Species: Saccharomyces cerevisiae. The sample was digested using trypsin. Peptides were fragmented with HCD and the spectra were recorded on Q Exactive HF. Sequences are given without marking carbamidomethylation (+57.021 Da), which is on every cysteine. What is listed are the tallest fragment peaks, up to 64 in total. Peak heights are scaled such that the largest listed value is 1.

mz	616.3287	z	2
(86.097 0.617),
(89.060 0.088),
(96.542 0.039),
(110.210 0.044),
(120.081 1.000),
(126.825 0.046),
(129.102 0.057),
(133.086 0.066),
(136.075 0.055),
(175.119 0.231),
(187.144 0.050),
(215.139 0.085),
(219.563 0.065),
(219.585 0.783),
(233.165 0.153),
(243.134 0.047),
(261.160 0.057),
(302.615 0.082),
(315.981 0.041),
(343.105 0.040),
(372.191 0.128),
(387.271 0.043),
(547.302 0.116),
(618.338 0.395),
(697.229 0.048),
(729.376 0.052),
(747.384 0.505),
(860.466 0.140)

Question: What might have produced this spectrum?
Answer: (-17.03)-QIFLEACIVR
Confidence in the match: 99%
Not ruled out: none in contention

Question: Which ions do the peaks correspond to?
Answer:
86.097	imm L/I
120.081	imm F
175.119	y1
215.139	int. LE-28
233.165	int. IF-28
243.134	int. LE
261.160	int. IF
372.191	b3
387.271	y3
547.302	y4
618.338	y5
729.376	y6-18
747.384	y6
860.466	y7